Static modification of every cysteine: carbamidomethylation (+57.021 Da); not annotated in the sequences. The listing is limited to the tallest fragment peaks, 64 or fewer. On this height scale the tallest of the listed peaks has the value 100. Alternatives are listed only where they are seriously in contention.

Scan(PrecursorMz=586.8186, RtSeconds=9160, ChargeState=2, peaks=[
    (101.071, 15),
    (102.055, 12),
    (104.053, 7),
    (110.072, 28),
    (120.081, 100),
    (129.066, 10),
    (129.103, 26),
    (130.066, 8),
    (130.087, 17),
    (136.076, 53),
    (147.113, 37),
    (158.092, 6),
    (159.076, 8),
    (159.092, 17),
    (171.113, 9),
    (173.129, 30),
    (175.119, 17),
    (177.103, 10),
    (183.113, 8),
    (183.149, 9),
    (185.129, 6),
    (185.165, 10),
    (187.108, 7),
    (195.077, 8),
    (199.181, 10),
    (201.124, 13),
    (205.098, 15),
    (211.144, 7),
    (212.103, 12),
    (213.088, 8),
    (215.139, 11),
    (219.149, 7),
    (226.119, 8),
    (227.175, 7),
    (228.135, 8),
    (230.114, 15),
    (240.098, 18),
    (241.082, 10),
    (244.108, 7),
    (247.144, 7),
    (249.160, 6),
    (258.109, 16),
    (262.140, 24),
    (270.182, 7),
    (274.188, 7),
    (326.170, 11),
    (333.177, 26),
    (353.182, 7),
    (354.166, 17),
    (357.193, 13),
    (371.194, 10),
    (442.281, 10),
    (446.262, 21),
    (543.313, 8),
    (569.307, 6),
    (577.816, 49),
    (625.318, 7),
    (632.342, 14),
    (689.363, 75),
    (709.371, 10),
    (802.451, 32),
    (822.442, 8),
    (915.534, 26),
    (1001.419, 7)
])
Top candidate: QELLGWLADK
Confidence: 99%
Modifications: none
Formula: C54H85N13O16
Explained intensity: 53%
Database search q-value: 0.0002
Protein match: Cytoskeleton associated protein 5 (CKAP5, A0A3Q2U985)
Position in protein: 995-1004
Taxon: Gallus gallus
Residues whose order the peaks leave open: Q1-E2
Interpreted peaks: 147.113: y1 +K, 262.140: y2 +D, 333.177: y3 +A, 446.262: y4 +L, 632.342: y5 +W, 689.363: y6 +G, 802.451: y7 +L, 915.534: y8 +L, 258.109: b2 +QE, 371.194: b3 +L, 129.103: y1-H2O, 130.087: y1-NH3, 240.098: b2-H2O, 241.082: b2-NH3, 353.182: b3-H2O, 354.166: b3-NH3, 709.371: b6-H2O, 101.071: a1, 230.114: a2, 577.816: parent-H2O^2+, 171.113: internal LG, 185.129: internal LA, 199.181: internal LL-CO, 227.175: internal LL, 244.108: internal GW, 357.193: internal LGW, 102.055: imm E, 159.092: imm W

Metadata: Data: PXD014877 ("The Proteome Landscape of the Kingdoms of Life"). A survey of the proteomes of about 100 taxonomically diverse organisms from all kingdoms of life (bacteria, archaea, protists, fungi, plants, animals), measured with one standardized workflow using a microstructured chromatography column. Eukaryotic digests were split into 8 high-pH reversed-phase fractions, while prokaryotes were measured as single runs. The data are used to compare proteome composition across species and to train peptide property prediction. Sample details: organism: Gallus gallus; fraction: high-pH fraction 7. The proteins were cleaved with trypsin. The mass spectrometer used was Q Exactive, with HCD as the fragmentation method.